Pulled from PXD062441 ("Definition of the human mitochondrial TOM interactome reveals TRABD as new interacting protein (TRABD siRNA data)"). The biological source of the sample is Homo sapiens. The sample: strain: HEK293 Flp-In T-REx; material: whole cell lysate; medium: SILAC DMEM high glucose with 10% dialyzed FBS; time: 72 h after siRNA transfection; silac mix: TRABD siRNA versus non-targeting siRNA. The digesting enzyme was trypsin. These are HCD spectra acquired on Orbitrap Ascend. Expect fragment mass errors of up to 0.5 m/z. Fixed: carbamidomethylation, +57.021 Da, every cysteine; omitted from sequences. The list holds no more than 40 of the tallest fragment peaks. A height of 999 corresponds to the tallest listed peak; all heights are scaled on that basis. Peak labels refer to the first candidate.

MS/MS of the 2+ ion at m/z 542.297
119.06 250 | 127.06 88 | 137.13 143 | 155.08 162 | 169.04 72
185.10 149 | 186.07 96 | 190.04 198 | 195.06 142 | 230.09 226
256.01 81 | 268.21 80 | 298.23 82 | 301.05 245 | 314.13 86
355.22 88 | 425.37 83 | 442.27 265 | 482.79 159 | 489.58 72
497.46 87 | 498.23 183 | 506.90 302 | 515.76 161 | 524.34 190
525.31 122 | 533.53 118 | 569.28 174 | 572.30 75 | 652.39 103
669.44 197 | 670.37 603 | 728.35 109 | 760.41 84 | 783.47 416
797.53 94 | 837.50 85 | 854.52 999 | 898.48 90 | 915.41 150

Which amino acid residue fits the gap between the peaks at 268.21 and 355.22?
Subtraction gives 87.01, which matches the residue mass of serine (S) (87.03).

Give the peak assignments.
y1 +K[Label:13C(6)15N(2)] = 155.08, y2 +L = 268.21, y3 +S = 355.22, y4 +S = 442.27, y6 +QV = 669.44, y7 +Q = 797.53, y8 +G = 854.52, b2 +TQ = 230.09, y1-H2O = 137.13, y5-NH3 = 524.34, y6-NH3 = 652.39, parent-H2O++ = 533.53

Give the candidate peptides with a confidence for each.
TQGQQVSSLK[Label:13C(6)15N(2)]
Estimated probability: 99%
Runners-up: nothing close